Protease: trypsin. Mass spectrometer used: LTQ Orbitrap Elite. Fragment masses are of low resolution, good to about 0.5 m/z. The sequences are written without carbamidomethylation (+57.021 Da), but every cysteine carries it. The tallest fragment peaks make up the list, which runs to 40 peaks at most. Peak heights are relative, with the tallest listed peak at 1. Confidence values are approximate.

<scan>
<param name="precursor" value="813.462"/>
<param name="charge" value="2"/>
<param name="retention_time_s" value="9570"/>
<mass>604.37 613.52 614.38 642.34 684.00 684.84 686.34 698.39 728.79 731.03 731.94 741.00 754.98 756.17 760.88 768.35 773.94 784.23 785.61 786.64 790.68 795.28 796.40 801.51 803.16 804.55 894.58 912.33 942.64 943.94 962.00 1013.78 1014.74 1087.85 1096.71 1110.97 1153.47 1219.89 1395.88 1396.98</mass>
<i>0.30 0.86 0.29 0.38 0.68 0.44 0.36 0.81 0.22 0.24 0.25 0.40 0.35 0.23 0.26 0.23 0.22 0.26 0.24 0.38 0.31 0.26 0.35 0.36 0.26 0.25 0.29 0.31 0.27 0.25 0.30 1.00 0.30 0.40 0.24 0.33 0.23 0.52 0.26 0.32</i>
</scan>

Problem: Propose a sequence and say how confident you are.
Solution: LDVEFKPLAPDGILV - very strong, 99%

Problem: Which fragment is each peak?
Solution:
b9: 1013.78
y6: 613.52
b9 iso1: 1014.74
b5: 604.37
y6 iso1: 614.38
y9: 894.58
b8: 942.64
b13: 1395.88
prec-H2O^2+: 804.55

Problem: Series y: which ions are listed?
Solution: y6 and y9.

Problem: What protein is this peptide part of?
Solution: Basement membrane-specific heparan sulfate proteoglycan core protein (A0A481BCW8), residues 3965 to 3979; the same sequence is also encoded elsewhere (other genes: 11).

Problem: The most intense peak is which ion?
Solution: The signal at m/z 1013.78 corresponds to b9, namely the first 9 residues (LDVEFKPLA), charge 1+.